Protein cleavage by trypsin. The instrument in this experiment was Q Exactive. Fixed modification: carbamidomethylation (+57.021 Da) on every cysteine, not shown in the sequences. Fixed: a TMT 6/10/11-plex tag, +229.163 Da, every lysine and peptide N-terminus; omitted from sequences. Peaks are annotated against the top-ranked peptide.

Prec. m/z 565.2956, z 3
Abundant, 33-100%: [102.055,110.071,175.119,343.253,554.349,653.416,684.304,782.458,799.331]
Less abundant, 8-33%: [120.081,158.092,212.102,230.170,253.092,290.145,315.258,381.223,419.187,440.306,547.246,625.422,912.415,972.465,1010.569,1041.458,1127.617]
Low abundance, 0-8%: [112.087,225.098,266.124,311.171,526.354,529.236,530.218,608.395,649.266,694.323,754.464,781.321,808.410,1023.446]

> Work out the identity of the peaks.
[(102.06, "imm. E"), (110.07, "imm. H"), (112.09, "imm. R-NH3"), (158.09, "y1-NH3"), (175.12, "y1"), (212.10, "int(PN)"), (225.10, "int(DH-CO)"), (230.17, "whole tag"), (253.09, "int(DH)"), (266.12, "int(HQ)"), (290.15, "y2"), (311.17, "int(PNV)"), (315.26, "a1"), (343.25, "b1"), (419.19, "y3"), (440.31, "b2"), (526.35, "a3"), (529.24, "y4-H2O"), (530.22, "y4-NH3"), (547.25, "y4"), (554.35, "b3"), (625.42, "a4"), (653.42, "b4"), (684.30, "y5"), (754.46, "a5"), (781.32, "y6-H2O"), (782.46, "b5"), (799.33, "y6"), (912.42, "y7"), (1010.57, "b7"), (1023.45, "y8-H2O"), (1041.46, "y8")]

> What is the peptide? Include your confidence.
- LPNVELDHQEDR [99%]

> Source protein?
Ig-like domain-containing protein (NEMVEDRAFT_v1g80763, A7RGM1), residues 513 to 524.

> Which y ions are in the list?
y1, y2, y3, y4, y5, y6, y7 and y8.